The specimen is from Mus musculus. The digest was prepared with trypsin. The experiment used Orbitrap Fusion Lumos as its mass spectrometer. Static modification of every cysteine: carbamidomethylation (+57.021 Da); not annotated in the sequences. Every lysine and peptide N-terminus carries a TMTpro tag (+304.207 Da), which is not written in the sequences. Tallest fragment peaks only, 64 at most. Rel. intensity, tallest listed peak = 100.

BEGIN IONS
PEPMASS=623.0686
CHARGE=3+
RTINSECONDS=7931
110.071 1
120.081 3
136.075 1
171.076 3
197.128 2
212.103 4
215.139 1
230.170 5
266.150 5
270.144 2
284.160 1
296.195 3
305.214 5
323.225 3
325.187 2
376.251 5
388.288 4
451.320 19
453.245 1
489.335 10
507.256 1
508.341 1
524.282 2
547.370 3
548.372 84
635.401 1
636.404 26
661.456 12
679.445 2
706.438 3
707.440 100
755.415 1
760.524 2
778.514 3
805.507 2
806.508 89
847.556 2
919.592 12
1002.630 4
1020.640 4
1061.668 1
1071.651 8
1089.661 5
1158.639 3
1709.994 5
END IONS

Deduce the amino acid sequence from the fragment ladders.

The precursor's neutral mass is 1866.184 Da, given m/z 623.0686 and charge 3+.

From a start of water plus a proton (19.018), the y ions read from the C-terminal end:
y1 451.320: +432.302 = K(+304.21)
y2 548.372: +97.052 = P
y3 661.456: +113.084 = L/I
y4 760.524: +99.068 = V
y5 847.556: +87.032 = S
MH+ - last y ion: 1019.64 = a gap that this step does not resolve

The b ions, taken from the N-terminus, build up from a proton (1.007):
b1 376.251: +375.244 = A with the terminal +304.21
b2 489.335: +113.084 = L/I
b3 636.404: +147.069 = F
b4 707.440: +71.036 = A
b5 806.508: +99.068 = V
b6 919.592: +113.084 = L/I
b7 1020.640: +101.048 = T

For the matched peptide, AIFAVLTSVLPK, the calculated mass is 1866.184 Da. The mass differences alone cannot distinguish L from I.

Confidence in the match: almost certain, 99%
Fragment annotation:
451.320,y1
548.372,y2
661.456,y3
760.524,y4
847.556,y5
376.251,b1
489.335,b2
636.404,b3
707.440,b4
806.508,b5
919.592,b6
1020.640,b7
1002.630,b7-H2O
1089.661,b8-H2O
679.445,a4
778.514,a5
197.128,LT-H2O internal
215.139,LT internal
120.081,F immonium
305.214,tag ion